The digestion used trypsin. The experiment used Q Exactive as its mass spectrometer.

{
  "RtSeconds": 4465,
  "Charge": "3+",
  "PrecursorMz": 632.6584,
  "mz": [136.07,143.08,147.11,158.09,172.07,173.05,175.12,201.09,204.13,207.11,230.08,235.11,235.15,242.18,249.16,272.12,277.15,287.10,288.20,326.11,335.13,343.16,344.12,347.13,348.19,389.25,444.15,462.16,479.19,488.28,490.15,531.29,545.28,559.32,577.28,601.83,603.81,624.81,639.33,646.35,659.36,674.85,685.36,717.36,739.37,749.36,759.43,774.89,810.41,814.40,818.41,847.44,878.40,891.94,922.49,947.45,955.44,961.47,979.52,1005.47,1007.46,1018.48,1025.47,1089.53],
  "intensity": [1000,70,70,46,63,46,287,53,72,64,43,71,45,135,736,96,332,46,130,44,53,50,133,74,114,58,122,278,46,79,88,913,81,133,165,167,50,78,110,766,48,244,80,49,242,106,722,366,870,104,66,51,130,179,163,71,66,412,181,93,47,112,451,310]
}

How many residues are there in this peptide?
18 residues long.

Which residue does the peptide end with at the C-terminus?
Arginine [R].

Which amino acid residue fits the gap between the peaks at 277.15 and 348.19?
That is a gap of 71.04, so it matches alanine (A) (residue mass 71.04).

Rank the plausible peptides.
* LYAAEAAAIGYRDPSTAR [99%]

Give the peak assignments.
imm Y 136.07, int. AA 143.08, y1-NH3 158.09, y1 175.12, int. AE 201.09, int. YA-CO 207.11, int. YA 235.11, a2 249.16, int. AAE 272.12, b2 277.15, int. AAEA 343.16, b3 348.19, y5 531.29, y11++ 603.81, y12++ 639.33, y13++ 674.85, y14++ 739.37, y15++ 774.89, y16++ 810.41, y17++ 891.94, y9-NH3 1005.47